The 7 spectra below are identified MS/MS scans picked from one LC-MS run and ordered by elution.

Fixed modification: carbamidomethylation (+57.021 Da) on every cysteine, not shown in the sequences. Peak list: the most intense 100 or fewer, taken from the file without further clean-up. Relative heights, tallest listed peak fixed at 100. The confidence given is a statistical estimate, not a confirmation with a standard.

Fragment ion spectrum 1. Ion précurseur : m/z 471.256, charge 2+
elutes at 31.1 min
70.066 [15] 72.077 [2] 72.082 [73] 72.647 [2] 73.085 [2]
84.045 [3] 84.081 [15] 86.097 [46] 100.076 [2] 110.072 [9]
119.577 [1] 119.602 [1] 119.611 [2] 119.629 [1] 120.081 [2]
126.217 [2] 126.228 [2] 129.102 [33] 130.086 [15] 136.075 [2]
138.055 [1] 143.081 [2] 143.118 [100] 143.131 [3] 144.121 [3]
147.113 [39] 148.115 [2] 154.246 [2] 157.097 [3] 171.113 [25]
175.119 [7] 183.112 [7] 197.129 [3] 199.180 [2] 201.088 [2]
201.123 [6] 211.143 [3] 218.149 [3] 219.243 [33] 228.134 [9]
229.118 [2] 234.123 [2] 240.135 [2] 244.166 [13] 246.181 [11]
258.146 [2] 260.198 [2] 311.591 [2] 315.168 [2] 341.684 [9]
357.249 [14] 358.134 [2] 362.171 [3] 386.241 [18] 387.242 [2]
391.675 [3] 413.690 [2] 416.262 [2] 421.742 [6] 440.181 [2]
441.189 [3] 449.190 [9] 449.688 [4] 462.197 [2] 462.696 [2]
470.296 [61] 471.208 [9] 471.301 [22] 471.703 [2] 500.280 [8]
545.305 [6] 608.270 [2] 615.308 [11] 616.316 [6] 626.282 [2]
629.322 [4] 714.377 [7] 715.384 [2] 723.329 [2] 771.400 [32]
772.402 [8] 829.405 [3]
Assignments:
immonium P 70.066
immonium V 72.082
immonium V isotope 73.085
immonium K-NH3 84.081
y1-H2O 129.102
y1-NH3 130.086
AA internal 143.081
a2 143.118
a2 isotope 144.121
y1 147.113
y1 isotope 148.115
VG internal 157.097
b2 171.113
y2-NH3 201.123
y2 218.149
b3 228.134
PAA internal 240.135
y4 386.241
y4 isotope 387.242
y5 500.280
y6 615.308
y6 isotope 616.316
y7 714.377
y7 isotope 715.384
y8 771.400
y8 isotope 772.402
Best match: AVGVDNPAAK, probability 99%
Protein: T-complex protein 1 subunit beta (CCT2, Q9W392) | Measured neutral mass: 940.497 Da

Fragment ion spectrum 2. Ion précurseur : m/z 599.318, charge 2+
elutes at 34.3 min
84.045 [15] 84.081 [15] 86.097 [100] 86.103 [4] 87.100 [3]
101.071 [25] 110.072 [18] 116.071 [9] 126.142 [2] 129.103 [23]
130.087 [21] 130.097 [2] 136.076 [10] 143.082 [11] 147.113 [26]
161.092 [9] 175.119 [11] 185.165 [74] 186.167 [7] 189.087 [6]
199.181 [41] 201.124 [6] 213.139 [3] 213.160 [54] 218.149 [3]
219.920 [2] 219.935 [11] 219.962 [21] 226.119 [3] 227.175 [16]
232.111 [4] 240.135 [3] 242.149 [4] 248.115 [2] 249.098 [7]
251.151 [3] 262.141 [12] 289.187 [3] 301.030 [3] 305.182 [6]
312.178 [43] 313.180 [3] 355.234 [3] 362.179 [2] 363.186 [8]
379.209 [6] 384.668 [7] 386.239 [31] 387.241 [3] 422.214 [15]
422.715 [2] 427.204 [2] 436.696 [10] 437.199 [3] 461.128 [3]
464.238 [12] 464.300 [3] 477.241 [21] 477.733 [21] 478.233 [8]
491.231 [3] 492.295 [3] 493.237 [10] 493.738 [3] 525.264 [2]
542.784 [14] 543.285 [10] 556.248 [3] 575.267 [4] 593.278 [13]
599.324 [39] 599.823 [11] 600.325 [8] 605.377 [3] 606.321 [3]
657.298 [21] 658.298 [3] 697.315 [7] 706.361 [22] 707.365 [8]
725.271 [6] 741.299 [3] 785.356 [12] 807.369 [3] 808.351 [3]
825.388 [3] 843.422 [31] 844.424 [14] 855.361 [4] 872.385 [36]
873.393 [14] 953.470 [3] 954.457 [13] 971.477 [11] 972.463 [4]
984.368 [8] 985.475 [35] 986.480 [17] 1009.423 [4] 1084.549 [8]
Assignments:
immonium E-H2O 84.045
immonium L/I 86.097
immonium L/I isotope 87.100
immonium Q 101.071
immonium H 110.072
y1 175.119
a2 185.165
a2 isotope 186.167
LS internal 201.124
b2 213.160
y2 312.178
y2 isotope 313.180
y6-NH3++ 384.668
y3 427.204
y7++ 436.696
y7++ isotope 437.199
y8++ 493.237
y8++ isotope 493.738
y4 556.248
y5 657.298
y5 isotope 658.298
y6 785.356
y7-NH3 855.361
y7 872.385
y7 isotope 873.393
y8 985.475
y8 isotope 986.480
y9 1084.549
Best match: LVLSQTEDHR, probability 90%
Protein: V-type proton ATPase subunit a (Vha100-2, Q9VE75) | Measured neutral mass: 1196.621 Da
Probable co-eluting peptide: ILQHLETTDK [z=2] - y1 147.113, b2 227.175, y2 262.141, b3 355.234, y3 363.186, y4 464.238, b4 492.295, y5 593.278, b5 605.377, y6 706.361, y7 843.422, y8 971.477

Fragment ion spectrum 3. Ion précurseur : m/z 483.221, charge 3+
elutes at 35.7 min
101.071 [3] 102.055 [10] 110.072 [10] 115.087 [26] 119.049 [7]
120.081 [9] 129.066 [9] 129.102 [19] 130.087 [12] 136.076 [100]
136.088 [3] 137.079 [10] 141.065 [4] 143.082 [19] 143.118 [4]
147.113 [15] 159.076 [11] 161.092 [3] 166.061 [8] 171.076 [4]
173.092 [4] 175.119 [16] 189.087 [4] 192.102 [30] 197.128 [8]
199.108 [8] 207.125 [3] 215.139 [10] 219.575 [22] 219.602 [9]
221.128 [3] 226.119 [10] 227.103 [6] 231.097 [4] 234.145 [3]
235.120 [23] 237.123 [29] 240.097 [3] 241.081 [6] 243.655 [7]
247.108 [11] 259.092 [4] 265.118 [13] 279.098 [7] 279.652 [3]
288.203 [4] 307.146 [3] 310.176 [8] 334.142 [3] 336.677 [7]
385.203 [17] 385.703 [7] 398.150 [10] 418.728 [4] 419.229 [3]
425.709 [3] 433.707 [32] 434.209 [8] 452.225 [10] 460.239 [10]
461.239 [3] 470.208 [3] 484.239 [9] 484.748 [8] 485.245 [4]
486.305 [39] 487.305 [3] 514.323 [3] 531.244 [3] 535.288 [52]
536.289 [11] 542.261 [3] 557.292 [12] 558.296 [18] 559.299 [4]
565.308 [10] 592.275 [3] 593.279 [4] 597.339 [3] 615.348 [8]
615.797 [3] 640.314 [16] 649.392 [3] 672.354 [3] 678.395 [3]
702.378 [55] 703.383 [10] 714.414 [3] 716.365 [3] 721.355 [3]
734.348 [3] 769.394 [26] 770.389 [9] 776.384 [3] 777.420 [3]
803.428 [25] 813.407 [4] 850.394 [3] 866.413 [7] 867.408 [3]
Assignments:
immonium Q 101.071
immonium E 102.055
immonium H 110.072
a2 115.087
y1-H2O 129.102
y1-NH3 130.087
immonium Y 136.076
immonium Y isotope 137.079
b2 143.082
y1 147.113
y2 310.176
y5++ 336.677
y6++ 385.203
y6++ isotope 385.703
y7-H2O++ 433.707
y7-H2O++ isotope 434.209
y4 535.288
y4 isotope 536.289
y6 769.394
y7-H2O 866.413
Best match: AAEEYDPHPQYK, probability 99%
Protein: Ccp84Ad (Ccp84Ad, O97061) | Measured neutral mass: 1446.641 Da
Probable co-eluting peptide: YTSEPTLR [z=2] - y1 175.119, b2 265.118, y2 288.203, y4 486.305, y5 615.348, y6 702.378, y7 803.428

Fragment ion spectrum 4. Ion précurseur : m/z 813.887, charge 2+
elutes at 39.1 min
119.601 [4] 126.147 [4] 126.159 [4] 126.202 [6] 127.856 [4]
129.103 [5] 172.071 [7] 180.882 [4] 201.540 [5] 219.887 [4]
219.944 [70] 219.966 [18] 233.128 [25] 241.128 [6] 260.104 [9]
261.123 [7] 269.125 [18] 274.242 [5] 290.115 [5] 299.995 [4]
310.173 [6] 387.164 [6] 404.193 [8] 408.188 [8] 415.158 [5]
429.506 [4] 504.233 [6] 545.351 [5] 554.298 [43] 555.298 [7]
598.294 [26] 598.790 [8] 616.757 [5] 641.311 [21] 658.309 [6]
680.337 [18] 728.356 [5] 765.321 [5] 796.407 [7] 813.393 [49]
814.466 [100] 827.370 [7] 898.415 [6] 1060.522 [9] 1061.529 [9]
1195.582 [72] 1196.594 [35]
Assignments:
b2 172.071
a3 241.128
b3 269.125
b4-NH3 415.158
y11++ 598.294
y11++ isotope 598.790
y5 641.311
y13++ 728.356
y7 827.370
y8 898.415
y11 1195.582
y11 isotope 1196.594
Best match: GNPYPSLAADHSQNR, probability 90%
Protein: Large ribosomal subunit protein bL17m (mRpL17, Q9W0S6) | Measured neutral mass: 1625.759 Da

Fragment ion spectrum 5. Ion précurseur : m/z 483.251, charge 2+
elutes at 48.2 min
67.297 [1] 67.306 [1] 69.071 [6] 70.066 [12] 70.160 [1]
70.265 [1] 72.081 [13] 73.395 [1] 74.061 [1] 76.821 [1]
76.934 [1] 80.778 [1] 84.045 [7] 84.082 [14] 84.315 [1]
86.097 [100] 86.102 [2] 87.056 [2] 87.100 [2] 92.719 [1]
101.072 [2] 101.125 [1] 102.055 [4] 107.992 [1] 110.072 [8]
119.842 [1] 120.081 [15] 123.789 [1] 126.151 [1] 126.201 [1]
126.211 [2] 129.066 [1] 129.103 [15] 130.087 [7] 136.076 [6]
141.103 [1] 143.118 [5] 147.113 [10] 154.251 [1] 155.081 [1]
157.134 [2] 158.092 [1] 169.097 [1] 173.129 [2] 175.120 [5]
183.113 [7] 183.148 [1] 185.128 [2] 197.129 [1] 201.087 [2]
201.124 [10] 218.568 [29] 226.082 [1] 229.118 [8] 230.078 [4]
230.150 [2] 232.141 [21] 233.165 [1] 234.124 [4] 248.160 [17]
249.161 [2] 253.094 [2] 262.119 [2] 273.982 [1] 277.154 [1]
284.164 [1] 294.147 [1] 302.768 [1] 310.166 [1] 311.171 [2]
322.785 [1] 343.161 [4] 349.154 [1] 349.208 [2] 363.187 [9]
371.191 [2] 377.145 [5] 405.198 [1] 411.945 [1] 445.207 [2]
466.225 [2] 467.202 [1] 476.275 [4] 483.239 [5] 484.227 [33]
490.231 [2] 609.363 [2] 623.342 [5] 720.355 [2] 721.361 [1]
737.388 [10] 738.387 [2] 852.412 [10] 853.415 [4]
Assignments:
immonium T 74.061
immonium K-NH3 84.082
immonium L/I 86.097
immonium N 87.056
immonium L/I isotope 87.100
immonium F 120.081
y1-H2O 129.103
y1-NH3 130.087
y1 147.113
a2 201.124
b2 229.118
DN internal 230.078
y2-H2O 230.150
NF-CO internal 234.124
y2 248.160
y2 isotope 249.161
NF internal 262.119
b3 343.161
y3 363.187
DNF internal 377.145
y4 476.275
b4 490.231
y5 623.342
y6-NH3 720.355
y6-NH3 isotope 721.361
y6 737.388
y6 isotope 738.387
y7 852.412
y7 isotope 853.415
Best match: IDNFLDTK, probability 99%
Protein: RE65233p (CG15250, Q9W2Z9) | Measured neutral mass: 964.487 Da

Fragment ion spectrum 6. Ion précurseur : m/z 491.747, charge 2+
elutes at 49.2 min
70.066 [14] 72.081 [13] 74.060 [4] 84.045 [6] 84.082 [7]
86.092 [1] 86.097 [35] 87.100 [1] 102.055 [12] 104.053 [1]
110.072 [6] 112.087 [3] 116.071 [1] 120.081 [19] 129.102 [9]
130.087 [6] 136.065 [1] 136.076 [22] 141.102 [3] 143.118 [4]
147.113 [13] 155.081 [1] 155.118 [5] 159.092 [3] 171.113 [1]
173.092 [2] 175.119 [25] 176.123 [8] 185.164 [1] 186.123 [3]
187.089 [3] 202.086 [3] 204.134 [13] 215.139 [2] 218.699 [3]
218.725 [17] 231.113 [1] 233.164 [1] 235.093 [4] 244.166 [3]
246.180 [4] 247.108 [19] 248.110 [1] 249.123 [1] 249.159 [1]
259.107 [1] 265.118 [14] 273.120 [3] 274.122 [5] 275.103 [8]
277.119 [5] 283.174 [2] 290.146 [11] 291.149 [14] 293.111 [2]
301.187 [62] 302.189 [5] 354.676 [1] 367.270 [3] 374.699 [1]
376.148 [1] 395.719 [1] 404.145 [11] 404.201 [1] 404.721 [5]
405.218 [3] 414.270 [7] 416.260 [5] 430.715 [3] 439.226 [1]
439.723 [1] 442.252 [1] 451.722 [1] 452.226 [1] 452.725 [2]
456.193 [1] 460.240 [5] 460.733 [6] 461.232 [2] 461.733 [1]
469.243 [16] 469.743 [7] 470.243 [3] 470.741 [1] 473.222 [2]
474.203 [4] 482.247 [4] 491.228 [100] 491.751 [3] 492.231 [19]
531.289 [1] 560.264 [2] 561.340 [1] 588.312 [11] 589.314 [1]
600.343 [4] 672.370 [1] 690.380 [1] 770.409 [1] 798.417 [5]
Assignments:
immonium P 70.066
immonium E-H2O 84.045
immonium K-NH3 84.082
immonium L/I 86.097
immonium L/I isotope 87.100
a1 102.055
immonium F 120.081
y1-H2O 129.102
y1-NH3 130.087
immonium Y 136.076
y1 147.113
PG internal 155.081
y2-H2O 186.123
y2 204.134
EF-CO internal 249.123
EF-H2O internal 259.107
a2 265.118
b2-H2O 275.103
EF internal 277.119
y3-H2O 283.174
b2 293.111
y3 301.187
y3 isotope 302.189
b3-H2O 404.145
y4 414.270
precursor++ 491.751
y5 561.340
y6-H2O 672.370
y6 690.380
Best match: EYEFIPGK, probability 99%
Protein: LD39232p2 (Dmel\CG43346, M9NEW0) | Measured neutral mass: 981.479 Da

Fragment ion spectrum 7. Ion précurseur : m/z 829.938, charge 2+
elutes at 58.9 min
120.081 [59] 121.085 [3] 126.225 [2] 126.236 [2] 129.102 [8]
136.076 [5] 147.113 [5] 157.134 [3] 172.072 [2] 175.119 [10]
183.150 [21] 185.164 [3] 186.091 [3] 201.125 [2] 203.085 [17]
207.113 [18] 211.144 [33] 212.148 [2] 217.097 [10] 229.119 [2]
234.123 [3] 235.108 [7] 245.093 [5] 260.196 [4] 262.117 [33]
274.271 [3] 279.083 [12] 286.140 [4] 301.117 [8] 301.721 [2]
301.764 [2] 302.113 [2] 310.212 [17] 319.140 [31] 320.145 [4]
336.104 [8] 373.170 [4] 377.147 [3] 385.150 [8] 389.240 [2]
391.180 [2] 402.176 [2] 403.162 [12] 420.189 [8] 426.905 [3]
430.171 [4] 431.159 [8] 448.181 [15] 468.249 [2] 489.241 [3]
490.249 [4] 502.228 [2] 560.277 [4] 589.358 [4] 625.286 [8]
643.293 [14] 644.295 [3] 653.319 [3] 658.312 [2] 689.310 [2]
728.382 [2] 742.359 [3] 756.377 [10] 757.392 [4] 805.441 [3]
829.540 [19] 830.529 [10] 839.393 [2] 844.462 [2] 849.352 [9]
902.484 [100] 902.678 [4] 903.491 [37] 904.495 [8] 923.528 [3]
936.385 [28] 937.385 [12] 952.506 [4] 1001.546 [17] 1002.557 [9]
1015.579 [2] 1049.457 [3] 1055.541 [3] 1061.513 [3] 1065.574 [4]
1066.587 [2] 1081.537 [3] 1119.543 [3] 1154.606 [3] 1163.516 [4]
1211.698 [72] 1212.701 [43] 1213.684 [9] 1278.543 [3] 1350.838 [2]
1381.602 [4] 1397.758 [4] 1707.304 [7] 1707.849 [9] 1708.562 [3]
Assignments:
immonium F 120.081
immonium F isotope 121.085
y1-H2O 129.102
y1 147.113
NG internal 172.072
PI-CO internal 183.150
SI internal 201.125
PI internal 211.144
PI internal isotope 212.148
a2 234.123
b2-NH3 245.093
y2 260.196
b2 262.117
NGE internal 301.117
b3-NH3 302.113
PIV internal 310.212
b3 319.140
b3 isotope 320.145
y3 389.240
a4 420.189
b4-H2O 430.171
b4-NH3 431.159
b4 448.181
y5 589.358
PSESIE internal 643.293
PSESIE internal isotope 644.295
b6 658.312
b7 757.392
y7 805.441
y8 902.484
y8 isotope 903.491
y8 2nd isotope 904.495
y9 1001.546
y9 isotope 1002.557
y11 1211.698
y11 isotope 1212.701
y13 1397.758
Best match: FNGEPIVPSESIEIK, probability 99%
Measured neutral mass: 1657.861 Da
Probable co-eluting peptide: M[Oxidation]MGLDQEWYVEDK [z=2] - b2 279.083, b3 336.104, y3 391.180, y4 490.249, y5 653.319, y6 839.393

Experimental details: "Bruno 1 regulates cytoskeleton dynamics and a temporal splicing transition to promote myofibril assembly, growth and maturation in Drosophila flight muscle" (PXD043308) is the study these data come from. Sample: Drosophila melanogaster. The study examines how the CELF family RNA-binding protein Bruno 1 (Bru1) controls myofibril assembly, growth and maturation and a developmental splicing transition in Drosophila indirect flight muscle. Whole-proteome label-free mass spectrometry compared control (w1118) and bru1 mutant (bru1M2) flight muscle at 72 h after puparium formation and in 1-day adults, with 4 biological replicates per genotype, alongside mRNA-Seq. Experimental condition: material: flight muscle. The proteins were cleaved with trypsin. Recorded with HCD fragmentation (instrument: Q Exactive HF).